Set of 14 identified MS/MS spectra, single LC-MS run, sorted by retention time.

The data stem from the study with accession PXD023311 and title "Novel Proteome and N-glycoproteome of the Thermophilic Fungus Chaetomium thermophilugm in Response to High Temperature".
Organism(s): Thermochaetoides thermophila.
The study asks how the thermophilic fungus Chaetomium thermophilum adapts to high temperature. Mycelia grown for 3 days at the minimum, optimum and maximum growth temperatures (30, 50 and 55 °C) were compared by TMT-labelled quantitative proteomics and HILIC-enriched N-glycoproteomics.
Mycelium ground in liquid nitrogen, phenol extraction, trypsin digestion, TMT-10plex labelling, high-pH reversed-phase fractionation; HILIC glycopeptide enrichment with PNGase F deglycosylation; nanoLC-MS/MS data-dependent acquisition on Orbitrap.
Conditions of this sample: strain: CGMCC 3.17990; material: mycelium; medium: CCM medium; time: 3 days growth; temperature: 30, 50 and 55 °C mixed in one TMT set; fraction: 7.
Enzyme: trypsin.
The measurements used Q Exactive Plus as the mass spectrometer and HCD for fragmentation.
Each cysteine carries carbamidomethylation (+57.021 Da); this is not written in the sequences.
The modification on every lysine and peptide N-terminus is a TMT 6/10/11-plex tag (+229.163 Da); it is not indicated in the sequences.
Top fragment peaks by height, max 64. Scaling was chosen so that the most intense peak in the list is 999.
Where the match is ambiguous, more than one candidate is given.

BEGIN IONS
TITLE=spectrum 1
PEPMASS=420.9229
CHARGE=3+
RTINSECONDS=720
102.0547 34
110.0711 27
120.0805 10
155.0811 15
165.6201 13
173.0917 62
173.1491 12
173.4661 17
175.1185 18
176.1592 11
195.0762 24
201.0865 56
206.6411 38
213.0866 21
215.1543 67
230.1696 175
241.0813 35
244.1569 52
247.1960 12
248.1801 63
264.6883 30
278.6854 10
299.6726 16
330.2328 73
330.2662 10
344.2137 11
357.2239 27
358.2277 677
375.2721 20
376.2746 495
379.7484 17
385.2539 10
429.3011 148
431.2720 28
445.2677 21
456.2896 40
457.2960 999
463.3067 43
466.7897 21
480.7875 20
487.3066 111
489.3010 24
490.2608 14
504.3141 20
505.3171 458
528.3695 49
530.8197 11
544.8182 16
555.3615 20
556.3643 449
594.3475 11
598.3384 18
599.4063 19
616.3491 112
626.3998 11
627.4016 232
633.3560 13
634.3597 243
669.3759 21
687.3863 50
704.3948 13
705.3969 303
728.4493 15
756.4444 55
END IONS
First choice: QVVAEEK
Reliability: very strong, 99%
Lower-ranked matches: none
Elemental formula: C50[13C]8H99N11[15N]2O17
Precursor mass error: -1.8 ppm
Bond coverage: 6 of 6
Protein: Cytochrome b-c1 complex subunit 7 (CTHT_0063540, G0SEF3)
Precursor neutral mass: 1259.747 Da
Fragment ions: 376.2746 y1, 505.3171 y2, 634.3597 y3, 705.3969 y4, 358.2277 b1, 457.2960 b2, 556.3643 b3, 627.4016 b4, 756.4444 b5, 487.3066 y2-H2O, 244.1569 y2-H2O²⁺, 616.3491 y3-H2O, 687.3863 y4-H2O, 330.2328 a1, 429.3011 a2, 528.3695 a3, 599.4063 a4, 728.4493 a5, 173.0917 internal-AE-CO, 201.0865 internal-AE, 102.0547 immonium E, 230.1696 tag ion

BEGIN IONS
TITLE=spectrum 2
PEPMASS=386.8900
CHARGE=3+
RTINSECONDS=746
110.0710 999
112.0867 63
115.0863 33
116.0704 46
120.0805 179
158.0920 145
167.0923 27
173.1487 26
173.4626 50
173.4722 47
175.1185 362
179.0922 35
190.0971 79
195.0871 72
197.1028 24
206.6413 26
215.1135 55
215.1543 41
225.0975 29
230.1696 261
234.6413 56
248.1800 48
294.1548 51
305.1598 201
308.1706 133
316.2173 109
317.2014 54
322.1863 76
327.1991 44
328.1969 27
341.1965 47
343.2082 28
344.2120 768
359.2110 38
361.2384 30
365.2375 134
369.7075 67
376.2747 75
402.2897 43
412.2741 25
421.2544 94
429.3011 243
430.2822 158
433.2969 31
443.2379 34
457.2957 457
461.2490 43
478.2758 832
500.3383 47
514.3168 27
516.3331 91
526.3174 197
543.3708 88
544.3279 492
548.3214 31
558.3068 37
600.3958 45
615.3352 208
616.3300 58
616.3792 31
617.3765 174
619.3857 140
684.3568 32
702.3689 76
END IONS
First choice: NISHGVFR
Reliability: very strong, 99%
Lower-ranked matches: none
Elemental formula: C49[13C]4H84N15[15N]O13
Precursor mass error: -2.3 ppm
Bond coverage: 7 of 7
Protein: Elongator complex protein 1 (CTHT_0013680, G0S1I1)
Precursor neutral mass: 1157.648 Da
Fragment ions: 175.1185 y1, 322.1863 y2, 421.2544 y3, 478.2758 y4, 615.3352 y5, 308.1706 y5²⁺, 702.3689 y6, 344.2120 b1, 457.2957 b2, 544.3279 b3, 341.1965 b4²⁺, 369.7075 b5²⁺, 158.0920 y1-NH3, 305.1598 y2-NH3, 461.2490 y4-NH3, 684.3568 y6-H2O, 526.3174 b3-H2O, 316.2173 a1, 429.3011 a2, 516.3331 a3, 167.0923 internal-HG-CO, 195.0871 internal-HG, 197.1028 internal-SH-CO, 225.0975 internal-SH, 294.1548 internal-HGV, 110.0710 immonium H, 112.0867 immonium R-NH3, 120.0805 immonium F, 230.1696 tag ion

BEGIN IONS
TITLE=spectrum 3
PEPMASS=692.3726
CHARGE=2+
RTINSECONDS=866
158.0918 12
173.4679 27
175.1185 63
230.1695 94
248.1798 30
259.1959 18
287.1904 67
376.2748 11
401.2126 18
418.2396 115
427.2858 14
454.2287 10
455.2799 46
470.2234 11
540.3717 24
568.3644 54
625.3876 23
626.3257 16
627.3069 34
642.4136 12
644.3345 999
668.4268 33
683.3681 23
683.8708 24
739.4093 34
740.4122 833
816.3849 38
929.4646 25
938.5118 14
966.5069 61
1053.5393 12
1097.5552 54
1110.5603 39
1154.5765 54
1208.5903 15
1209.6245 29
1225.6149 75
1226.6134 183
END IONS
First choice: GPALGDPESGVR
Reliability: very strong, 99%
Lower-ranked matches: none
Elemental formula: C56[13C]4H99N16[15N]O20
Precursor mass error: -3.6 ppm
Bond coverage: 9 of 11
Protein: SGNH hydrolase-type esterase domain-containing protein (CTHT_0024070, G0S548)
Precursor neutral mass: 1382.731 Da
Fragment ions: 175.1185 y1, 418.2396 y4, 644.3345 y6, 816.3849 y8, 929.4646 y9, 1097.5552 y11, 287.1904 b1, 455.2799 b3, 568.3644 b4, 625.3876 b5, 740.4122 b6, 966.5069 b8, 1053.5393 b9, 1110.5603 b10, 1209.6245 b11, 158.0918 y1-NH3, 401.2126 y4-NH3, 626.3257 y6-H2O, 627.3069 y6-NH3, 259.1959 a1, 427.2858 a3, 540.3717 a4, 938.5118 a8, 683.3681 precursor-H2O²⁺, 454.2287 internal-PALGD, 470.2234 internal-PESGV, 230.1695 tag ion, 683.8708 precursor-H2O²⁺ 13C

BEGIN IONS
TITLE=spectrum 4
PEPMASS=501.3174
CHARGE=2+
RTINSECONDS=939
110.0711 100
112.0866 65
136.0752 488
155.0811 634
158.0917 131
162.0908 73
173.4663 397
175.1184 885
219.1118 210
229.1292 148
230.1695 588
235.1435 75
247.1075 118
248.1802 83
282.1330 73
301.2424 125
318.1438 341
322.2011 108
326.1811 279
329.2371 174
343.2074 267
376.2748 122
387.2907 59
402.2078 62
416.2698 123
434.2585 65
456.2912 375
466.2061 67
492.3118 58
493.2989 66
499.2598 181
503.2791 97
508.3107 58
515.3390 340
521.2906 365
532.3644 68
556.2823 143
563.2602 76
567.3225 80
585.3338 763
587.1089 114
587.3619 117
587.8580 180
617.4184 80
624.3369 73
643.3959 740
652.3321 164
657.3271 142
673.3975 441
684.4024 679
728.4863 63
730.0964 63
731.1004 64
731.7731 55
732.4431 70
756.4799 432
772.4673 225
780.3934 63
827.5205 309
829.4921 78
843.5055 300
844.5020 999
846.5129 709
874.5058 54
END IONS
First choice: VSVQLAR
Reliability: very strong, 99%
Lower-ranked matches: none
Elemental formula: C41[13C]4H81N12[15N]O12
Precursor mass error: -3.0 ppm
Bond coverage: 6 of 6
Protein: RRM domain-containing protein (CTHT_0034440, G0S6C7)
Precursor neutral mass: 1000.620 Da
Fragment ions: 175.1184 y1, 673.3975 y6, 329.2371 b1, 416.2698 b2, 515.3390 b3, 643.3959 b4, 756.4799 b5, 827.5205 b6, 158.0917 y1-NH3, 229.1292 y2-NH3, 301.2424 a1, 728.4863 a5, 492.3118 precursor-H2O²⁺, 112.0866 immonium R-NH3, 230.1695 tag ion

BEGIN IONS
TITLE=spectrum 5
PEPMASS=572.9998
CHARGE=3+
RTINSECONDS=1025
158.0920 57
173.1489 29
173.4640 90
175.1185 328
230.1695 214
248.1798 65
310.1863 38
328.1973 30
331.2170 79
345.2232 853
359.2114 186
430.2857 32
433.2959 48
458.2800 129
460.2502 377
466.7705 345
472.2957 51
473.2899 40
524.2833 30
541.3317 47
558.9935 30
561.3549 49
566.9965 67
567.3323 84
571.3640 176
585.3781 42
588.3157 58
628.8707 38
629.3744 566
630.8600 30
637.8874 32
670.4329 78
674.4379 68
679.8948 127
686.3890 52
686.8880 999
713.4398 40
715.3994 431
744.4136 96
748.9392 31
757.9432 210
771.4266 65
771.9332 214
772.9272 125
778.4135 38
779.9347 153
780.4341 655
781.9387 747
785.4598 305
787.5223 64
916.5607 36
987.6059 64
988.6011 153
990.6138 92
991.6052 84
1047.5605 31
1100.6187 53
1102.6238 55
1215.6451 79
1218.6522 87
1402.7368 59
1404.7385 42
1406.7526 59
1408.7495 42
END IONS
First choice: EVLVDKDDGIR
Reliability: very strong, 99%
Lower-ranked matches: none
Elemental formula: C69[13C]8H131N17[15N]2O24
Precursor mass error: -2.8 ppm
Bond coverage: 9 of 10
Protein: acetyl-CoA C-acyltransferase (CTHT_0042470, G0SAJ1)
Precursor neutral mass: 1715.978 Da
Fragment ions: 175.1185 y1, 345.2232 y3, 460.2502 y4, 466.7705 y6²⁺, 1047.5605 y7, 524.2833 y7²⁺, 679.8948 y10²⁺, 359.2114 b1, 458.2800 b2, 571.3640 b3, 670.4329 b4, 785.4598 b5, 629.3744 b7²⁺, 686.8880 b8²⁺, 715.3994 b9²⁺, 771.9332 b10²⁺, 158.0920 y1-NH3, 328.1973 y3-NH3, 331.2170 a1, 430.2857 a2, 566.9965 precursor-H2O³⁺, 473.2899 internal-DK, 588.3157 internal-DKD, 230.1695 tag ion, 567.3323 precursor-H2O³⁺ 13C

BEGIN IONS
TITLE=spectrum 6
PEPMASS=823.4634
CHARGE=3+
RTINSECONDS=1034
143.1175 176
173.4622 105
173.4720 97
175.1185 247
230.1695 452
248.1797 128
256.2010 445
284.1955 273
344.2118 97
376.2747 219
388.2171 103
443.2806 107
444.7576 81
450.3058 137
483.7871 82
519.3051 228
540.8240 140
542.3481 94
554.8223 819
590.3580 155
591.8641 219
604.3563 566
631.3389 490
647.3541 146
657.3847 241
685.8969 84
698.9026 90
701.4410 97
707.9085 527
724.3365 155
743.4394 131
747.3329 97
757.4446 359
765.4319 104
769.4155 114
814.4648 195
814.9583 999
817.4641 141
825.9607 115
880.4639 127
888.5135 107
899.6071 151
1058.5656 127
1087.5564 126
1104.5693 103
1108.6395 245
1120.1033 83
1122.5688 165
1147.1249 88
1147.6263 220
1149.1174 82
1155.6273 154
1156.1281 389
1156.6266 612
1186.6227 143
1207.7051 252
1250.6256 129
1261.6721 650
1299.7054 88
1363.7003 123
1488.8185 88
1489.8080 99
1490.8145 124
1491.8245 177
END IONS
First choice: SKYEAAVPFESPKGDR
Reliability: strong, 90%
Lower-ranked matches: none
Elemental formula: C103[13C]12H181N24[15N]3O32
Precursor mass error: +0.2 ppm
Bond coverage: 6 of 15
Protein: Uncharacterized protein (CTHT_0061270, G0SF96)
Precursor neutral mass: 2467.368 Da
Fragment ions: 175.1185 y1, 888.5135 y6, 444.7576 y6²⁺, 1261.6721 y9, 631.3389 y9²⁺, 483.7871 b4²⁺, 519.3051 b5²⁺, 1108.6395 b6, 554.8223 b6²⁺, 1207.7051 b7, 604.3563 b7²⁺, 1147.6263 b15²⁺, 817.4641 precursor-H2O³⁺, 542.3481 internal-SPK, 230.1695 tag ion

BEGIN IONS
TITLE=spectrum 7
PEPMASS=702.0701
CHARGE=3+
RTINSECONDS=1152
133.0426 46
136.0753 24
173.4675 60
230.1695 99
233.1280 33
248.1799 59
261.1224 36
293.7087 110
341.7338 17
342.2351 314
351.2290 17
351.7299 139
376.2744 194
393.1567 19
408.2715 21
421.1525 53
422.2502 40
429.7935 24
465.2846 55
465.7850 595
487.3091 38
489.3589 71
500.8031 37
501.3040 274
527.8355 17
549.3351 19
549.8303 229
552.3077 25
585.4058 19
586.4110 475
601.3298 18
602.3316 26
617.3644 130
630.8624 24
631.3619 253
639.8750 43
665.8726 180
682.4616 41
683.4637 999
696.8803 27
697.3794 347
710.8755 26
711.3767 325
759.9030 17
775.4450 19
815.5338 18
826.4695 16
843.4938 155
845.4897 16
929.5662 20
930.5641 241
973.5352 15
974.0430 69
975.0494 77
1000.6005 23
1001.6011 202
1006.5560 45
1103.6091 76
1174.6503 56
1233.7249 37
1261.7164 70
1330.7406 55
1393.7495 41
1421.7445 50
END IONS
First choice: KDIDAPYCPPIK
Reliability: very strong, 99%
Lower-ranked matches: none
Elemental formula: C88[13C]12H161N18[15N]3O25S
Precursor mass error: -5.8 ppm
Bond coverage: 10 of 11
Protein: cAMP-dependent protein kinase (CTHT_0023760, G0S518)
Precursor neutral mass: 2103.188 Da
Fragment ions: 376.2744 y1, 489.3589 y2, 586.4110 y3, 293.7087 y3²⁺, 683.4637 y4, 342.2351 y4²⁺, 843.4938 y5, 422.2502 y5²⁺, 1006.5560 y6, 1103.6091 y7, 552.3077 y7²⁺, 1174.6503 y8, 351.7299 b2²⁺, 815.5338 b3, 408.2715 b3²⁺, 930.5641 b4, 465.7850 b4²⁺, 1001.6011 b5, 501.3040 b5²⁺, 549.8303 b6²⁺, 1261.7164 b7, 631.3619 b7²⁺, 1421.7445 b8, 711.3767 b8²⁺, 759.9030 b9²⁺, 826.4695 y5-NH3, 1233.7249 a7, 1393.7495 a8, 233.1280 internal-PY-CO, 261.1224 internal-PY, 421.1525 internal-PYC, 133.0426 immonium C(cam), 136.0753 immonium Y, 230.1695 tag ion

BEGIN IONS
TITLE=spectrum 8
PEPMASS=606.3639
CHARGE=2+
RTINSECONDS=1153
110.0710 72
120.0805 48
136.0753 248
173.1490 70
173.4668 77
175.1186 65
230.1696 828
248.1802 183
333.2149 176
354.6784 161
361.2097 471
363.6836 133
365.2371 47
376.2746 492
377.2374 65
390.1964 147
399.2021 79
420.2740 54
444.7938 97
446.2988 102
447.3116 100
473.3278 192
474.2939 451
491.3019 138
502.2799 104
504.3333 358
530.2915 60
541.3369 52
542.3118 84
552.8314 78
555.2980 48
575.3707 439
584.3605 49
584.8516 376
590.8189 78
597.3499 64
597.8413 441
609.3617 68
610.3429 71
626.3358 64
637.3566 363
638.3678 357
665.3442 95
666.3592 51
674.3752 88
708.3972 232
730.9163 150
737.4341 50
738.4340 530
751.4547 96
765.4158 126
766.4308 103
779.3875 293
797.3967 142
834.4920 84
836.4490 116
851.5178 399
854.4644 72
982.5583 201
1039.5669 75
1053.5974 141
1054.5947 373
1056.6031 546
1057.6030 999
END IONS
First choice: MLYAGAK
Reliability: very strong, 99%
Lower-ranked matches: none
Elemental formula: C50[13C]8H96N10[15N]2O13S
Precursor mass error: -1.4 ppm
Bond coverage: 6 of 6
Protein: ADF-H domain-containing protein (CTHT_0039080, G0S3W1)
Precursor neutral mass: 1210.713 Da
Fragment ions: 376.2746 y1, 447.3116 y2, 504.3333 y3, 575.3707 y4, 738.4340 y5, 851.5178 y6, 361.2097 b1, 474.2939 b2, 637.3566 b3, 708.3972 b4, 765.4158 b5, 836.4490 b6, 834.4920 y6-NH3, 333.2149 a1, 446.2988 a2, 609.3617 a3, 136.0753 immonium Y, 230.1696 tag ion

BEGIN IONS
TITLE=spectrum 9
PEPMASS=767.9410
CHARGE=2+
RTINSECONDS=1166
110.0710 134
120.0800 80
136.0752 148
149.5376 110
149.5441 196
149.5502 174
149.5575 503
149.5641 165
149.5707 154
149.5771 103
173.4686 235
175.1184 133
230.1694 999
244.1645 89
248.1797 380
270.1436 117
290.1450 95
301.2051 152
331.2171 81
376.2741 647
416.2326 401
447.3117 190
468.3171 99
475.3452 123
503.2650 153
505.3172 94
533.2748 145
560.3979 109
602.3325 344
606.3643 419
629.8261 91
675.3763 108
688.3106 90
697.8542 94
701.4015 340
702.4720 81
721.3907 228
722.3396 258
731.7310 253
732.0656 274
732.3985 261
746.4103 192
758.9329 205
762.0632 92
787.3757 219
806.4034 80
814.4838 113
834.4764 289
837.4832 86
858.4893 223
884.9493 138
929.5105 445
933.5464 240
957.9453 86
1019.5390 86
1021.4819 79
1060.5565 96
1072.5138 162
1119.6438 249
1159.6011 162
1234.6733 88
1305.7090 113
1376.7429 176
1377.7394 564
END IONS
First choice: ADSVVLDTEK
Reliability: very strong, 99%
Lower-ranked matches: none
Elemental formula: C61[13C]8H117N13[15N]2O23
Precursor mass error: +1.2 ppm
Bond coverage: 9 of 9
Protein: Iron-sulfur cluster biogenesis chaperone, mitochondrial (CTHT_0033740, G0S5V3)
Precursor neutral mass: 1533.867 Da
Fragment ions: 376.2741 y1, 505.3172 y2, 606.3643 y3, 721.3907 y4, 834.4764 y5, 933.5464 y6, 1119.6438 y8, 1234.6733 y9, 301.2051 b1, 416.2326 b2, 503.2650 b3, 602.3325 b4, 701.4015 b5, 814.4838 b6, 929.5105 b7, 1159.6011 b9, 758.9329 precursor-H2O²⁺, 230.1694 tag ion

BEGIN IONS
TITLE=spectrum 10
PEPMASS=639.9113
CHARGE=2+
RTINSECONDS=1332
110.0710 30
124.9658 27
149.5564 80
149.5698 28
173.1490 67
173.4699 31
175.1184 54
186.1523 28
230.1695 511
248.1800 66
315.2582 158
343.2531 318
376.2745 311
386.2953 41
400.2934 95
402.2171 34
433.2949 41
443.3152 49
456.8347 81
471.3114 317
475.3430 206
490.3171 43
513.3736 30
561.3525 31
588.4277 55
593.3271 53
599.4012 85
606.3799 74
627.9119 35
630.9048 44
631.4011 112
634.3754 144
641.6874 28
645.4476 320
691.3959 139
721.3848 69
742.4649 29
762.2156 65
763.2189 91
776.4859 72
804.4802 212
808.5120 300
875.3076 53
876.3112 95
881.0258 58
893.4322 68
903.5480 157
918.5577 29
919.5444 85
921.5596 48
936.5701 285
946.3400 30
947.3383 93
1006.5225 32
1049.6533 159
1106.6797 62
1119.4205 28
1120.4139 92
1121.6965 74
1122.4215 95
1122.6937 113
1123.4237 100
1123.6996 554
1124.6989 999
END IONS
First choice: LQYGIVK
Reliability: very strong, 99%
Lower-ranked matches: none
Elemental formula: C55[13C]8H105N11[15N]2O14
Precursor mass error: -2.5 ppm
Bond coverage: 6 of 6
Protein: aldehyde dehydrogenase (NAD(+)) (CTHT_0001500, G0RZ29)
Precursor neutral mass: 1277.808 Da
Fragment ions: 376.2745 y1, 475.3430 y2, 588.4277 y3, 645.4476 y4, 808.5120 y5, 936.5701 y6, 343.2531 b1, 471.3114 b2, 634.3754 b3, 691.3959 b4, 804.4802 b5, 903.5480 b6, 919.5444 y6-NH3, 315.2582 a1, 443.3152 a2, 606.3799 a3, 776.4859 a5, 630.9048 precursor-H2O²⁺, 631.4011 precursor-NH3²⁺, 230.1695 tag ion
Likely also present: KLVLLGDGACGK/3 at m/z 640.06, with 433.2949 y2, 593.3271 y3, 721.3848 y5, 893.4322 y7, 1006.5225 y8

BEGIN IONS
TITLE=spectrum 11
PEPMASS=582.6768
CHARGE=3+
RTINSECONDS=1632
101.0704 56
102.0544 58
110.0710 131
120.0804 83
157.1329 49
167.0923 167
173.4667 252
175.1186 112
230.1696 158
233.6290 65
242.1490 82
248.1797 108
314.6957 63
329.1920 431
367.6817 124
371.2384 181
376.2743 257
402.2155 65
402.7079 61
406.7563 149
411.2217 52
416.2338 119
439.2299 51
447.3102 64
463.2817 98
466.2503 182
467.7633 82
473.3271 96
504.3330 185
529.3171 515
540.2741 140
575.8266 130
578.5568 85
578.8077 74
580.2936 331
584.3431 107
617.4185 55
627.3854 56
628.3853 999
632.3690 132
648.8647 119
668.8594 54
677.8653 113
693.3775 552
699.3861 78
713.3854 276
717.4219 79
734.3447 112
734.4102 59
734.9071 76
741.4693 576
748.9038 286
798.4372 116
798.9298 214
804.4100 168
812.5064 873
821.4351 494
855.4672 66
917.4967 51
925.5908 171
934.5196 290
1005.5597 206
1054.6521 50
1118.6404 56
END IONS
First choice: DAIVLALQLNHPGR
Reliability: very strong, 99%
Lower-ranked matches: none
Elemental formula: C75[13C]4H133N22[15N]O21
Precursor mass error: -3.7 ppm
Bond coverage: 11 of 13
Protein: U3 small nucleolar RNA-associated protein 13 C-terminal domain-containing protein (CTHT_0065530, G0SG95)
Precursor neutral mass: 1745.009 Da
Fragment ions: 175.1186 y1, 329.1920 y3, 466.2503 y4, 233.6290 y4²⁺, 580.2936 y5, 693.3775 y6, 821.4351 y7, 411.2217 y7²⁺, 934.5196 y8, 467.7633 y8²⁺, 1005.5597 y9, 1118.6404 y10, 416.2338 b2, 529.3171 b3, 628.3853 b4, 741.4693 b5, 812.5064 b6, 925.5908 b7, 804.4100 y7-NH3, 402.7079 y7-NH3²⁺, 917.4967 y8-NH3, 242.1490 internal-LQ, 101.0704 immonium Q, 110.0710 immonium H, 230.1696 tag ion

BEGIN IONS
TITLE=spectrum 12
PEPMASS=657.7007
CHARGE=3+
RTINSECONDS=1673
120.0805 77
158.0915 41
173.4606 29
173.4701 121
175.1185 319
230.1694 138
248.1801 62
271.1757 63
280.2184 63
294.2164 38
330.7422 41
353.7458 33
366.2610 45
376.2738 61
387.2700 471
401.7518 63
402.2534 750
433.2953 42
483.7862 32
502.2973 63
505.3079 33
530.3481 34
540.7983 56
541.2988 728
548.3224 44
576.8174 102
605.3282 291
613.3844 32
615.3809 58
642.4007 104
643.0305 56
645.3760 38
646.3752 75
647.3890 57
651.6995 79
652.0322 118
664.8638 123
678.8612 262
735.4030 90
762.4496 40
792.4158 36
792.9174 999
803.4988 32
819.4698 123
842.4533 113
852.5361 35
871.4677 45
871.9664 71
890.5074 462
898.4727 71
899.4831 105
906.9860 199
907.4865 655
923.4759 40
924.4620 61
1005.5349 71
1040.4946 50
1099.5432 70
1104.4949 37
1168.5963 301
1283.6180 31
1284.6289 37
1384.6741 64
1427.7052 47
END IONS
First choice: KTDYDAGFLDVLR
Reliability: very strong, 99%
Lower-ranked matches: none
Elemental formula: C84[13C]8H145N19[15N]2O26
Precursor mass error: -3.9 ppm
Bond coverage: 12 of 12
Protein: Glucosamine 6-phosphate N-acetyltransferase (CTHT_0011460, G0S0W3)
Precursor neutral mass: 1970.080 Da
Fragment ions: 175.1185 y1, 387.2700 y3, 502.2973 y4, 615.3809 y5, 762.4496 y6, 819.4698 y7, 890.5074 y8, 1005.5349 y9, 1168.5963 y10, 1283.6180 y11, 1384.6741 y12, 294.2164 b1²⁺, 803.4988 b3, 402.2534 b3²⁺, 483.7862 b4²⁺, 541.2988 b5²⁺, 576.8174 b6²⁺, 605.3282 b7²⁺, 678.8612 b8²⁺, 735.4030 b9²⁺, 792.9174 b10²⁺, 842.4533 b11²⁺, 158.0915 y1-NH3, 271.1757 y2-NH3, 651.6995 precursor-H2O³⁺, 652.0322 precursor-NH3³⁺, 120.0805 immonium F, 230.1694 tag ion, 1284.6289 y11 13C

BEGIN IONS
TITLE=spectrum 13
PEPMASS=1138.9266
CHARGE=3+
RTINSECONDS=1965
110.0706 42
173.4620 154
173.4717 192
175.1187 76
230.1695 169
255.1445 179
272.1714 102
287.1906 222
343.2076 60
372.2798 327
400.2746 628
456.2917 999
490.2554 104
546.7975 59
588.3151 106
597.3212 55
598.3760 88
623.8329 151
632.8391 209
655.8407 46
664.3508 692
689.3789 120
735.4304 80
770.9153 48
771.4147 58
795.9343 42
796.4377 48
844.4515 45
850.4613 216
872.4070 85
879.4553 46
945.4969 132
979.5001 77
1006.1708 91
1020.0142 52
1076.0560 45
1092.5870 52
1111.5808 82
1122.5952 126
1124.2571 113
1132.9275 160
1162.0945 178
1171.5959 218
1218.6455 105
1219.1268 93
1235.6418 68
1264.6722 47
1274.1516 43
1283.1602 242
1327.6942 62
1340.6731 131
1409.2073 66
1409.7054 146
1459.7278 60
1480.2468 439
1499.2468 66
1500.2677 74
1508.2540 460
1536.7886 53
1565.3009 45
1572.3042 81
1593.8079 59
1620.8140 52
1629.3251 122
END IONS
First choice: GLPTHDEITALYFSVVDRPESSSLDLAPR
Reliability: very strong, 99%
Lower-ranked matches: none
Elemental formula: C149[13C]4H241N38[15N]O49
Precursor mass error: -2.6 ppm
Bond coverage: 20 of 28
Protein: Aminoglycoside phosphotransferase domain-containing protein (CTHT_0003060, G0RZI3)
Precursor neutral mass: 3413.758 Da
Fragment ions: 175.1187 y1, 272.1714 y2, 343.2076 y3, 456.2917 y4, 945.4969 y9, 1171.5959 y11, 1327.6942 y12, 664.3508 y12²⁺, 1076.0560 y19²⁺, 1111.5808 y20²⁺, 1162.0945 y21²⁺, 1218.6455 y22²⁺, 1283.1602 y23²⁺, 1340.6731 y24²⁺, 1409.2073 y25²⁺, 1459.7278 y26²⁺, 1508.2540 y27²⁺, 287.1906 b1, 400.2746 b2, 598.3760 b4, 735.4304 b5, 850.4613 b6, 979.5001 b7, 490.2554 b7²⁺, 1092.5870 b8, 546.7975 b8²⁺, 597.3212 b9²⁺, 1264.6722 b10, 632.8391 b10²⁺, 689.3789 b11²⁺, 770.9153 b12²⁺, 844.4515 b13²⁺, 1122.5952 b18²⁺, 1235.6418 b20²⁺, 1480.2468 b25²⁺, 1536.7886 b26²⁺, 1572.3042 b27²⁺, 255.1445 y2-NH3, 655.8407 y12-NH3²⁺, 1274.1516 y23-H2O²⁺, 1499.2468 y27-H2O²⁺, 588.3151 b9-H2O²⁺, 623.8329 b10-H2O²⁺, 372.2798 a2, 1132.9275 precursor-H2O³⁺, 110.0706 immonium H, 230.1695 tag ion, 771.4147 b12²⁺ 13C, 1409.7054 y25²⁺ 13C

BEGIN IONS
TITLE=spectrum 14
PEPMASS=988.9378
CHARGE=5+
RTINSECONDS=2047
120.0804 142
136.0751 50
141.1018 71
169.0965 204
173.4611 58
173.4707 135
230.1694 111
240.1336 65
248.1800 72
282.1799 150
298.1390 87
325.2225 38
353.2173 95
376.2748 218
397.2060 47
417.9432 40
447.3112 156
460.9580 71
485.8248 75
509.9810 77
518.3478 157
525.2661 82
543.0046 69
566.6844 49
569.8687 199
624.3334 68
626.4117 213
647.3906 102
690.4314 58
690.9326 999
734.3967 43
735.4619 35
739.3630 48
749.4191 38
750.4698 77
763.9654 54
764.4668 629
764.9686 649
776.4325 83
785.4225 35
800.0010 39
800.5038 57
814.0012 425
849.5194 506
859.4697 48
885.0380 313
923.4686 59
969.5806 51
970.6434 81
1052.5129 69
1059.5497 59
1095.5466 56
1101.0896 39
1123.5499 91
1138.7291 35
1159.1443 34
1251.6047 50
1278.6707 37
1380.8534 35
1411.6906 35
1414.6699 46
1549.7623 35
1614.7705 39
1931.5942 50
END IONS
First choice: KLVGNPALEFVAAPALAPAEVQVDQNLLAQYQAEM[Oxidation]EEAAK
Reliability: strong, 90%
Lower-ranked matches: none
Elemental formula: C213[13C]12H362N51[15N]3O67S
Precursor mass error: -1.8 ppm
Bond coverage: 18 of 39
Protein: GTP-binding nuclear protein (CTHT_0053970, G0SBL1)
Precursor neutral mass: 4939.653 Da
Fragment ions: 376.2748 y1, 447.3112 y2, 518.3478 y3, 647.3906 y4, 776.4325 y5, 923.4686 y6, 1052.5129 y7, 1123.5499 y8, 1251.6047 y9, 1414.6699 y10, 970.6434 b5, 485.8248 b5²⁺, 1138.7291 b7, 569.8687 b7²⁺, 626.4117 b8²⁺, 1380.8534 b9, 690.9326 b9²⁺, 764.4668 b10²⁺, 814.0012 b11²⁺, 849.5194 b12²⁺, 885.0380 b13²⁺, 859.4697 y6-CH4SO, 1059.5497 y8-CH4SO, 1549.7623 y12-CH4SO, 141.1018 internal-PA-CO, 169.0965 internal-PA, 240.1336 internal-AAP, 282.1799 internal-PAL, 298.1390 internal-PAE, 353.2173 internal-APAL, 397.2060 internal-PAEV, 525.2661 internal-PAEVQ, 624.3334 internal-PAEVQV, 120.0804 immonium F, 136.0751 immonium Y, 230.1694 tag ion, 764.9686 b10²⁺ 13C